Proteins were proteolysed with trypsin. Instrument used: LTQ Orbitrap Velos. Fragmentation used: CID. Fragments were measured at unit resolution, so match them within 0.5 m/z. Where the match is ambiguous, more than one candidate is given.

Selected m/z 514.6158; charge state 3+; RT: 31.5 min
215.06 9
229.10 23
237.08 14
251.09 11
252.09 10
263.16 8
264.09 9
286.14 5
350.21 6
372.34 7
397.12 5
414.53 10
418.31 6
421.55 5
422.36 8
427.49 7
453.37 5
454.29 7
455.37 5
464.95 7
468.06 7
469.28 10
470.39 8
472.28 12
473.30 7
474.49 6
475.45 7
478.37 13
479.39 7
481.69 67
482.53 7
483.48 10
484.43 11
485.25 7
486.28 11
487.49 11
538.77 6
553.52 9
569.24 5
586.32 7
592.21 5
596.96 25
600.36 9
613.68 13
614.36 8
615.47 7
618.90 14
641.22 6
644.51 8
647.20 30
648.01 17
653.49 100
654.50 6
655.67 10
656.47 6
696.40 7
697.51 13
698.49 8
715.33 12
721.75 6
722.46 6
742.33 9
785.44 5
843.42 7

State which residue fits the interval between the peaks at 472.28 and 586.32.
The peaks are 114.04 apart, matching asparagine (N) with residue mass 114.04.

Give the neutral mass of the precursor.
Neutral mass = 3 × (m/z − 1.00728) = 1540.826 Da.

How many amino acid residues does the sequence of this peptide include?
Residues: 13.

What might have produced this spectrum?
VHLSYVKENPVEK (prob. 99%)

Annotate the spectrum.
472.28 = y_4, 586.32 = y_5, 715.33 = y_6, 843.42 = y_7, 422.36 = y_7++, 553.52 = y_9++, 596.96 = y_10++, 653.49 = y_11++, 481.69 = y_12+++, 237.08 = b_2, 600.36 = b_5, 414.53 = b_7++, 454.29 = y_4-H2O

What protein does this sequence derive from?
PMA1 stabilization in the Golgi protein 1 (PSG1, P36081), residues 212 to 224.

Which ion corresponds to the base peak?
m/z 653.49: y_11++, the last 11 residues (LSYVKENPVEK), charge 2+.

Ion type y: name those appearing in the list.
y4, y5, y6, y7, y9, y10, y11 and y12.